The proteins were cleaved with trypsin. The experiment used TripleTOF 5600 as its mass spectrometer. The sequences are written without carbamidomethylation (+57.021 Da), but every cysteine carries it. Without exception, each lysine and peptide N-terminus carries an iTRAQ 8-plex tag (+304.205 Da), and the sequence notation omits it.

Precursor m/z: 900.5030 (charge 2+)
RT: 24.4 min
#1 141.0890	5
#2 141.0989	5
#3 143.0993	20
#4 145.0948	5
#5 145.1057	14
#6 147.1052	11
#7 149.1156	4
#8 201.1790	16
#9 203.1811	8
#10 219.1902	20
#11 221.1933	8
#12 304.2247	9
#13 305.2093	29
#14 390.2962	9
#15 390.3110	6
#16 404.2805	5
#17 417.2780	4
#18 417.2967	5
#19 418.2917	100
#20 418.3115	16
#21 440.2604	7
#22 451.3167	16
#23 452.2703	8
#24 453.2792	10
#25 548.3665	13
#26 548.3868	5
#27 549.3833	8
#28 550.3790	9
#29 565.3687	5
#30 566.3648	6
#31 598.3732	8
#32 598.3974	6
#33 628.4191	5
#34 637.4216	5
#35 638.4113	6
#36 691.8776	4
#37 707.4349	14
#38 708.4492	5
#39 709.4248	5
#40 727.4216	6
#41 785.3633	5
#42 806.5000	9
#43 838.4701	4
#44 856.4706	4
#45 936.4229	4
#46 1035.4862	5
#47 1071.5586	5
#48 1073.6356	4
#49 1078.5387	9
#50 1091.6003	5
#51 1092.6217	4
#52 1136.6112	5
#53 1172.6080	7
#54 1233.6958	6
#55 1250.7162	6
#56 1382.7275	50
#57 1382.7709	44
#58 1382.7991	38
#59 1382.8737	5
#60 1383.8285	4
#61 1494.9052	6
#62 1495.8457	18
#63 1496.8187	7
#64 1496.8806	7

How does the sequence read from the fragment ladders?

The precursor has m/z 900.5030 and charge 2+, which gives a neutral mass of 1798.991 Da.

y ladder, starting at 19.018 for water plus a proton, read from the C-terminus:
y1 451.3167: +432.2989 = K(+304.21)
y2 598.3974: +147.0807 = F
y3 727.4216: +129.0242 = E
y4 856.4706: +129.0490 = E
y6 1071.5586: +215.0880 = a gap consistent with N + T, or Q + S
y7 1172.6080: +101.0494 = T
y9 1382.7275: +210.1195 = a gap consistent with L/I + P
Intact peptide (MH+) less the final y ion: 417.27 = L/I with the terminal +304.21

These singly charged ions give only part of the sequence: L[210.1195 Da]T[215.0880 Da]EEFK. Leu and Ile weigh the same, so both are written L.

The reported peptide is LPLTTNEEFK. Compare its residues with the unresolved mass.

PL accounts for the 210.1195 gap (calc. 210.137).
TN accounts for the 215.0880 gap (calc. 215.091).
The peptide's calculated mass is 1799.029 Da.

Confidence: 0.99
Fragment ions:
b1: 418.2917
y9: 1382.7275
intact tag: 305.2093
y1: 451.3167
a1: 390.2962
y7: 1172.6080
y3: 727.4216
y2: 598.3974
y6: 1071.5586
y3-H2O: 709.4248
y4-H2O: 838.4701
y9^2: 691.8776
b7: 1073.6356
y4: 856.4706